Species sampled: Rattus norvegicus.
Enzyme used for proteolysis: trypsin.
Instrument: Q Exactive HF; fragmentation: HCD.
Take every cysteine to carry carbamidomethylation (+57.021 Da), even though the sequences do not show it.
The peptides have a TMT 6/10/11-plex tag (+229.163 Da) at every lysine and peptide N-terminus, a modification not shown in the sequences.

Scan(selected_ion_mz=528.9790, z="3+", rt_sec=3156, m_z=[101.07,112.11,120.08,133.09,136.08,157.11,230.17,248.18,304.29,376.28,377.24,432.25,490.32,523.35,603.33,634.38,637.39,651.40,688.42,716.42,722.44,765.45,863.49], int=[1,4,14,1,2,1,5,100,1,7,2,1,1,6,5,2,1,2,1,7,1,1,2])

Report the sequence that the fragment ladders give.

The precursor at m/z 528.9790, charge 3+, has a neutral mass of 1583.915 Da.

Here is the y series, read from the C-terminus and starting from water plus a proton (19.018):
y1 376.28: +357.26 = K(+229.16)
y2 523.35: +147.07 = F
y3 651.40: +128.05 = Q
y4 722.44: +71.04 = A
Delta (MH+ - last y): 862.48 = an unread stretch

Start at 1.007 (a proton) and follow the b series from the N-terminus:
b1 377.24: +376.23 = F with the terminal +229.16
b3 603.33: +226.09 = a gap that may be E + P (this step gives no order)
b4 716.42: +113.09 = L/I
b5 863.49: +147.07 = F

Reading, N- to C-terminus: F<226.09>LFAQFK (unresolved stretches are given as masses). L is written for L/I.

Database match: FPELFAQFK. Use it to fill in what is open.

226.09 = PE (calculated 226.095)
Its calculated mass is 1583.912 Da, and the precursor gives 1583.915.

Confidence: near certain
Peak identities:
120.08 → immonium F
716.42 → b4
376.28 → y1
523.35 → y2
230.17 → tag ion
603.33 → b3
863.49 → b5
377.24 → b1
651.40 → y3
634.38 → y3-NH3
101.07 → immonium Q
722.44 → y4
688.42 → a4